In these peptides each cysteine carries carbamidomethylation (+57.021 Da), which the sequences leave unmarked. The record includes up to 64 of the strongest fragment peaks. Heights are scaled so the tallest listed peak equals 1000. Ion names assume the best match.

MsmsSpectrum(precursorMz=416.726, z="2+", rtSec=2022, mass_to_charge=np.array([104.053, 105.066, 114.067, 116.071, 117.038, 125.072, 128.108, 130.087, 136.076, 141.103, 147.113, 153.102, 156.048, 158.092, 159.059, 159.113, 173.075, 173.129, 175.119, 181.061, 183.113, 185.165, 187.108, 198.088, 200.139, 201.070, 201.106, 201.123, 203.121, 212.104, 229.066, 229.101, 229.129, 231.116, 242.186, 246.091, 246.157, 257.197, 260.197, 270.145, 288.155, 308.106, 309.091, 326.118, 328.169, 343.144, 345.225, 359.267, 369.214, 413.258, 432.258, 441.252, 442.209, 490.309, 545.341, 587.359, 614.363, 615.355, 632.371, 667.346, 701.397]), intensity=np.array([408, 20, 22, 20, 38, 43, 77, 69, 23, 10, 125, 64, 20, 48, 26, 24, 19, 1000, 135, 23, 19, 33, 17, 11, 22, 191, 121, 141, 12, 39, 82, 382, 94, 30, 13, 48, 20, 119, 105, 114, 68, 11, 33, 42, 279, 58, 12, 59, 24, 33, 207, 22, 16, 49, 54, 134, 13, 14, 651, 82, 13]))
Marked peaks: 104.053: Imm-M, 130.087: y1-NH3, 147.113: y1, 229.066: b2-NH3, 242.186: y2-H2O, 246.091: b2, 260.197: y2, 326.118: b3-NH3, 328.169: int(PMV), 343.144: b3, 359.267: y3, 441.252: int(PMVI), 442.209: int(NPMV), 490.309: y4, 587.359: y5, 701.397: y6
Sequence: MNPMVIK
Reliability: firm
Mods: none
Formula: C36H65N9O9S2
Bond coverage: 6 of 6
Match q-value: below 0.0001
Precursor neutral mass: 831.437 Da
Order not shown by the fragments: none
Probably mixed in: SISISVAR [z=2] - 175.119: y1, 201.123: b2, 246.157: y2, 288.155: b3, 345.225: y3, 432.258: y4, 545.341: y5, 632.371: y6

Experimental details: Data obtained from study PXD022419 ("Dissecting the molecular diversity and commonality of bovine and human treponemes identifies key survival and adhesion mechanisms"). Sample details: material: cell pellet. The peptides come from proteins digested with trypsin. These spectra were measured on Q Exactive.